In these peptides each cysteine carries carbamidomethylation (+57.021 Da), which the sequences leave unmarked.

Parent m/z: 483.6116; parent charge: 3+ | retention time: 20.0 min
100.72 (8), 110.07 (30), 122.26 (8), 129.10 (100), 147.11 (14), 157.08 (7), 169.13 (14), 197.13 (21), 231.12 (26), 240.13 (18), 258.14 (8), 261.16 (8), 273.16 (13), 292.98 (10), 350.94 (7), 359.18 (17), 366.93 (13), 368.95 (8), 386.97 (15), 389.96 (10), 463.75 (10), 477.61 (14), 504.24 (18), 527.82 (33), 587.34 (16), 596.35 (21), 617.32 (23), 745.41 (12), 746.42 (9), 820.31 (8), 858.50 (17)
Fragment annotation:
- y1 +K, 147.11
- y2 +N, 261.16
- y4 +DQ, 504.24
- y5 +I, 617.32
- y6 +K, 745.41
- y7 +I, 858.50
- y9^2 +PV, 527.82
- y10^2 +H, 596.35
- b2 +EK, 258.14
- y1-H2O, 129.10
- y10-H2O^2, 587.34
- b2-H2O, 240.13
- prec-H2O^3, 477.61
- PV-CO internal, 169.13
- PV internal, 197.13
- imm. H, 110.07
Proposed sequence: EKHPVIKIDQNK
Conf.: 0.99
Could also be: -
Matched intensity: 69%
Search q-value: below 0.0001
Source protein: Oxalate decarboxylase (BATR1942_14555, A0ABN3ZFJ5)
Residues: 374-385
Stretches of unproven order: E1-K2, P4-V5, D9-Q10

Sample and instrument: Organism of origin: Bacillus atrophaeus ATCC 9372. Sample conditions: strain: ATCC 9372; material: spores; extract: SDS-PAGE single band, trypsin digest. Proteins were digested with trypsin. Data were collected on Q Exactive HF.